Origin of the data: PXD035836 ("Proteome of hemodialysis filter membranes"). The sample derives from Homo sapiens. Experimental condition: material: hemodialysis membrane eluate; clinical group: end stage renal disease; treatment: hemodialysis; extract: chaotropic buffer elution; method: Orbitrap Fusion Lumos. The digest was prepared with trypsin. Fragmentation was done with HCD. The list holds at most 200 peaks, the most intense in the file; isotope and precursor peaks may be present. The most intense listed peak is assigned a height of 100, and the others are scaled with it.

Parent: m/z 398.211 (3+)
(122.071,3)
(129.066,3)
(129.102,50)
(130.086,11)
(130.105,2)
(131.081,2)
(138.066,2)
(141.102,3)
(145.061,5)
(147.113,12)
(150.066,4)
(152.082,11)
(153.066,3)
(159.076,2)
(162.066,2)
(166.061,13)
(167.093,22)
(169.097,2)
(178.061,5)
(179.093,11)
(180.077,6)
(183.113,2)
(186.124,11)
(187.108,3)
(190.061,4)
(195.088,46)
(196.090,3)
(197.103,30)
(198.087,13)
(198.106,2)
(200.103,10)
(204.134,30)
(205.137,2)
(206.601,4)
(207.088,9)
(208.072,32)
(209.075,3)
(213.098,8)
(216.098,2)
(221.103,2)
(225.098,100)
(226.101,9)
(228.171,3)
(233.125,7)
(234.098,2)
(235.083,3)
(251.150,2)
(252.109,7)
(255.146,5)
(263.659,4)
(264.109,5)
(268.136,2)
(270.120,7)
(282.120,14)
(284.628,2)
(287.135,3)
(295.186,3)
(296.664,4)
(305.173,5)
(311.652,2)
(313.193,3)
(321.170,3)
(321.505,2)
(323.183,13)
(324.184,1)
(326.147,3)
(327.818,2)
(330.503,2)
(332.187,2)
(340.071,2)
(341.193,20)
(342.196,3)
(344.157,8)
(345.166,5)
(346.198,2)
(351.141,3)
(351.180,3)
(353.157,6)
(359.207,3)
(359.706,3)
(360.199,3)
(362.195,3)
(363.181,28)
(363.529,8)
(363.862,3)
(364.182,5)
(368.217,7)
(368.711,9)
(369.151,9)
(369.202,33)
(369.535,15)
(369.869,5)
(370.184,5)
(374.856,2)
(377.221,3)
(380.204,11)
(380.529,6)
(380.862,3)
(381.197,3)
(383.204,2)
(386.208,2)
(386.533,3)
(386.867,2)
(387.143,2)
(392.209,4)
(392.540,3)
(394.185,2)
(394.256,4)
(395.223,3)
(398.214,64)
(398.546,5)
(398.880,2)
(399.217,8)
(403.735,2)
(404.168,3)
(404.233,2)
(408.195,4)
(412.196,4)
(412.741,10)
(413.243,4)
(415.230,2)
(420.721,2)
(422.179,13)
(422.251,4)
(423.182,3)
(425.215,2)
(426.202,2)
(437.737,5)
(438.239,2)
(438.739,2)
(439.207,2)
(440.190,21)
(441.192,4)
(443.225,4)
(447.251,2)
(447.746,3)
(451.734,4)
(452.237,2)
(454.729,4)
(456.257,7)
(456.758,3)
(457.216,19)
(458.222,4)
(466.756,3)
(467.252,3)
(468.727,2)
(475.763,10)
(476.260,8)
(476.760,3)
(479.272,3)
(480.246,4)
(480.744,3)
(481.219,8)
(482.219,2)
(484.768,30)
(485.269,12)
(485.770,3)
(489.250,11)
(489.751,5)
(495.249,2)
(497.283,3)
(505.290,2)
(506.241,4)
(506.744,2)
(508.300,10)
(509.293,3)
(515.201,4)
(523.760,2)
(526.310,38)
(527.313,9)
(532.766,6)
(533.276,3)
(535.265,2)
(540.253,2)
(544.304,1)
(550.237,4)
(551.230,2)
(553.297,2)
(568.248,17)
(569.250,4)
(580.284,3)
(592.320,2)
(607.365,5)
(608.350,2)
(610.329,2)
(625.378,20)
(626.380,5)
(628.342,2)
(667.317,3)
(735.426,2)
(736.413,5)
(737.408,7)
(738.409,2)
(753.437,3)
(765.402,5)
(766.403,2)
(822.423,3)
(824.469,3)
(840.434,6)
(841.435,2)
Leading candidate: SHGSAQVKGHGK
Certainty: 0.99
Elemental formula: C49H81N19O16
Calculated mass: 1191.6109 Da
Intensity explained: 65%
Peptide ends: one end was not made by the enzyme
Identified fragments: b2 = 225.098, parent^3 = 398.214, y1-18 = 129.102, int. HG = 195.088, y5 = 526.310, y11^3 = 369.202, y2 = 204.134, y10^2 = 484.768, a2 = 197.103, int. HG-28 = 167.093, b5 = 440.190, y3 = 341.193, y6 = 625.378, b6 = 568.248, y11^3 M+1 = 369.535, b3 = 282.120, b5-18 = 422.179, y3-18 = 323.183, int. GSA-18 = 198.087, y10^2 M+1 = 485.269, y1 = 147.113, y1-17 = 130.086, y4-18 = 380.204, y2-18 = 186.124, y10-18^2 = 475.763, y8^2 = 412.741, int. AQ = 200.103, y7-17^2 = 368.711, b4 = 369.151, y5 M+1 = 527.313, b2-18 = 207.088, b2 M+1 = 226.101, int. GSAQ = 344.157, y10-18^2 M+1 = 476.260, int. GHG = 252.109, y9^2 = 456.257, int. HGSA = 353.157, y6 M+1 = 626.380, b3-18 = 264.109, y11^3 M+2 = 369.869, int. GS = 145.061, parent^3 M+1 = 398.546, y7-17 = 736.413, y5-17^2 = 255.146, b6 M+1 = 569.250, int. VKGH = 422.251, y5^2 = 263.659, b5 M+1 = 441.192, b6-18 = 550.237, y8^2 M+1 = 413.243, a5 = 412.196, parent-18^3 = 392.209, y10^2 M+2 = 485.770, y2-17 = 187.108, int. HG M+1 = 196.090, b4-18 = 351.141, y6^2 = 313.193, y7 = 753.437, y3 M+1 = 342.196, parent-18^3 M+1 = 392.540, int. VK = 228.171, y7^2 = 377.221, y8 = 824.469, b5-18 M+1 = 423.182, y10-18^2 M+2 = 476.760, y9-17^2 = 447.746, int. SAQ = 287.135, b7 = 667.317, y9^2 M+1 = 456.758, y1-18 M+1 = 130.105, a6 = 540.253, y9-18^2 = 447.251, y11^2 = 553.297, b6^2 = 284.628, b10^2 = 495.249, int. SA = 159.076, int. GSA = 216.098, y2 M+1 = 205.137, a2 M+1 = 198.106, int. SA-28 = 131.081, parent^3 M+2 = 398.880, b11^2 = 523.760, y6-17 = 608.350, y3-18 M+1 = 324.184